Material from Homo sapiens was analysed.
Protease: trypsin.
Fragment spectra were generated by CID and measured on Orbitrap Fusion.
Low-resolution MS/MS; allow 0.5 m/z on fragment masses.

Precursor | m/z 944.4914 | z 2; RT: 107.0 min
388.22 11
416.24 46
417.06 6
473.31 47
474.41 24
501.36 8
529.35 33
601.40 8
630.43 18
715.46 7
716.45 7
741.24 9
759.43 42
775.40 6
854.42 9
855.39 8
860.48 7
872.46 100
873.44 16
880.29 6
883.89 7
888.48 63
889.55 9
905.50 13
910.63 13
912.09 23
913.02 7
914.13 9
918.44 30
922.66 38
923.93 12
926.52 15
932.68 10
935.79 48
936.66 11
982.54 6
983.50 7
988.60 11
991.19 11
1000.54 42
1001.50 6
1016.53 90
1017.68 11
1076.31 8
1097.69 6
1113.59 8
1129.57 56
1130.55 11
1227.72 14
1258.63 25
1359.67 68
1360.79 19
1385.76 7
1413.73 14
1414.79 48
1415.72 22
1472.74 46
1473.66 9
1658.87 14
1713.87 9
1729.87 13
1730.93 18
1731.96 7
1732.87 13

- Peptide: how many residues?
  Number of residues: 14.

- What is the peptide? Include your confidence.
  (+229.16)-WITEEQPNSATNLR
Probability correct: 99%

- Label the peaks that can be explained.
  872.46 → y8
1016.53 → b6
1359.67 → y12
888.48 → b5
1129.57 → y10
935.79 → prec-H2O^2+
416.24 → b1
1472.74 → y13
759.43 → b4
1000.54 → y9
529.35 → b2
1258.63 → y11
1360.79 → y12 isotope
630.43 → b3
873.44 → y8 isotope
1227.72 → b8
988.60 → a6
388.22 → a1
1130.55 → y10 isotope
1017.68 → b6 isotope
1473.66 → y13 isotope
1713.87 → b13
889.55 → b5 isotope
854.42 → y8-H2O
1113.59 → b7
501.36 → a2
860.48 → a5
1385.76 → b10
983.50 → y9-NH3
982.54 → y9-H2O
1001.50 → y9 isotope
775.40 → y7
417.06 → b1 isotope

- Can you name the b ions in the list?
  b1, b2, b3, b4, b5, b6, b7, b8, b10 and b13.